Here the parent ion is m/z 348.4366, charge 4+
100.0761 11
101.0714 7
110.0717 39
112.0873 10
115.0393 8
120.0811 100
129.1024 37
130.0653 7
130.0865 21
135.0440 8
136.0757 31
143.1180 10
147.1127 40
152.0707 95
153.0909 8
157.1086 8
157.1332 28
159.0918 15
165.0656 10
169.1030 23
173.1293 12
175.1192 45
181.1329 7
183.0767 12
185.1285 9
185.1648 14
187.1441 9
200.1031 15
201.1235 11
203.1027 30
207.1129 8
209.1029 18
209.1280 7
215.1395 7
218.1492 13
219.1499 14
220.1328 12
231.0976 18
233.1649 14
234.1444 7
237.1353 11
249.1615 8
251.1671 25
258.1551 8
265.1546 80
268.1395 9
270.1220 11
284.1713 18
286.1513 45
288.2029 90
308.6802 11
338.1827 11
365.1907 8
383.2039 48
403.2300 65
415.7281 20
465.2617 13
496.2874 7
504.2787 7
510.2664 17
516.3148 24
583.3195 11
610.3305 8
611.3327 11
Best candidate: REPLAQWPEHK
Certainty: 99%
Runners-up: nothing close
Elemental formula: C63H95N19O17; Bond coverage: 7 of 10; Taxon: Caenorhabditis elegans; Precursor neutral mass: 1389.717 Da
Identified fragments:
100.0761 11 ?
101.0714 7 Q immonium
110.0717 39 H immonium
112.0873 10 R-NH3 immonium
115.0393 8 ?
120.0811 100 ?
129.1024 37 y1-H2O+
130.0653 7 ?
130.0865 21 y1-NH3+
135.0440 8 ?
136.0757 31 ?
143.1180 10 ?
147.1127 40 y1+
152.0707 95 ?
153.0909 8 ?
157.1086 8 ?
157.1332 28 ?
159.0918 15 W immonium
165.0656 10 ?
169.1030 23 ?
173.1293 12 ?
175.1192 45 ?
181.1329 7 ?
183.0767 12 ?
185.1285 9 ?
185.1648 14 ?
187.1441 9 ?
200.1031 15 ?
201.1235 11 ?
203.1027 30 ?
207.1129 8 y3++
209.1029 18 ?
209.1280 7 ?
215.1395 7 ?
218.1492 13 ?
219.1499 14 ?
220.1328 12 ?
231.0976 18 ?
233.1649 14 ?
234.1444 7 ?
237.1353 11 ?
249.1615 8 ?
251.1671 25 ?
258.1551 8 a2+
265.1546 80 ?
268.1395 9 b2-H2O+
270.1220 11 ?
284.1713 18 y2+
286.1513 45 b2+
288.2029 90 ?
308.6802 11 ?
338.1827 11 ?
365.1907 8 b3-H2O+
383.2039 48 b3+
403.2300 65 ?
415.7281 20 ?
465.2617 13 ?
496.2874 7 b4+
504.2787 7 ?
510.2664 17 y4+
516.3148 24 ?
583.3195 11 ?
610.3305 8 ?
611.3327 11 ?

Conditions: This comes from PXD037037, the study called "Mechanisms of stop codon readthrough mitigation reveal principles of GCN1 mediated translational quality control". The study's record names Caenorhabditis elegans and Homo sapiens. Digestion enzyme: trypsin. Note that the data were acquired on Q Exactive HF with HCD fragmentation.